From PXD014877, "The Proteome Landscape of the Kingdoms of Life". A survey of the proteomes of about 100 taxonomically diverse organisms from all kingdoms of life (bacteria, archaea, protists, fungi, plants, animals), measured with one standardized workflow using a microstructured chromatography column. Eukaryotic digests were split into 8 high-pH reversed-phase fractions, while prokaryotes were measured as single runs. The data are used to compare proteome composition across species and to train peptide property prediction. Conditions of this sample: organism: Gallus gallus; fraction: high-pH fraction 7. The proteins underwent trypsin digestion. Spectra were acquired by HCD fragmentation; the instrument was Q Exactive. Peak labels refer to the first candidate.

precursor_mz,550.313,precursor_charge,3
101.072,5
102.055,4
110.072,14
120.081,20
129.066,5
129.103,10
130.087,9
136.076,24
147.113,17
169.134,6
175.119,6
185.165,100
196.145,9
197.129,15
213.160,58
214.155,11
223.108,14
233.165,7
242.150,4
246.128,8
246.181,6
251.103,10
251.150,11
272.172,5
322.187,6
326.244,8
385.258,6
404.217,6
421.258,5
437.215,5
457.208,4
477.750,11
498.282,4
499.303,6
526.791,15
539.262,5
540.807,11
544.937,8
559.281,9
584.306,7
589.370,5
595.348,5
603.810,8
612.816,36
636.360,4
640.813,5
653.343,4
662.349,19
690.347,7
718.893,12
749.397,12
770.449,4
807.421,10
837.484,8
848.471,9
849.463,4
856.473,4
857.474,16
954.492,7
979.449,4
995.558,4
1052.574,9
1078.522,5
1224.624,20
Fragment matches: 185.165 a2; 213.160 b2; 612.816 y12 2+; 1224.624 y12; 120.081 immonium F; 662.349 y13 2+; 147.113 y1; 197.129 y3 2+; 526.791 y10 2+; 718.893 y14 2+; 129.103 y1-H2O; 130.087 y1-NH3; 1052.574 y10; 837.484 y7; 326.244 b3; 603.810 y12-H2O 2+; 584.306 y11 2+; 246.181 y2; 595.348 y5; 995.558 y9; 653.343 y13-H2O 2+; 498.282 y9 2+
Potential peptides:
1. LVLVGDGGTGK(+57.02)TTFVK (confidence 0.55)
2. LVIVGDGGTGK(+57.02)TTFVK (confidence 0.20)
Measured neutral mass: 1647.917 Da